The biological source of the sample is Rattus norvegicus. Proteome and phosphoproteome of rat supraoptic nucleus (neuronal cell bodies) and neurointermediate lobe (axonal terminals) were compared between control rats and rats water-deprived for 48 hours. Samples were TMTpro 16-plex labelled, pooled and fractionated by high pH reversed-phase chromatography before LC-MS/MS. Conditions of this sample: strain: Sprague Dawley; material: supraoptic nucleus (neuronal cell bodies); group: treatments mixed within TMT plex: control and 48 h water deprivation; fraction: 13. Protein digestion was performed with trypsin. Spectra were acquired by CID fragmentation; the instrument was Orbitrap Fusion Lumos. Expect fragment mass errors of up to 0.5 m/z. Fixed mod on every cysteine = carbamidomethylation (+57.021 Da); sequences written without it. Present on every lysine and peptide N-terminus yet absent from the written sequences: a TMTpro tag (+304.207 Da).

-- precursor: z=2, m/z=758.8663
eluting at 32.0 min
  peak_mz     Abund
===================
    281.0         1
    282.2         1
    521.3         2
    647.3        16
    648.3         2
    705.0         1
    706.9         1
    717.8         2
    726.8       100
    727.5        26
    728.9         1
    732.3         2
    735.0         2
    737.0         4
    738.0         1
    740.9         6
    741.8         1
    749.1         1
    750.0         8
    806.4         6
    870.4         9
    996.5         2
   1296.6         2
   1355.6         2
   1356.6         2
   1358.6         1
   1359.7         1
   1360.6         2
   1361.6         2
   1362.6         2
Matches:
* SESM(ox)DSGAGSIR: about even, 60%
Precursor neutral mass: 1515.718 Da
Peak labels:
y7	647.3
b2	521.3
b5	870.4
a4	727.5
precursor-H2O(2+)	750.0
y7+i	648.3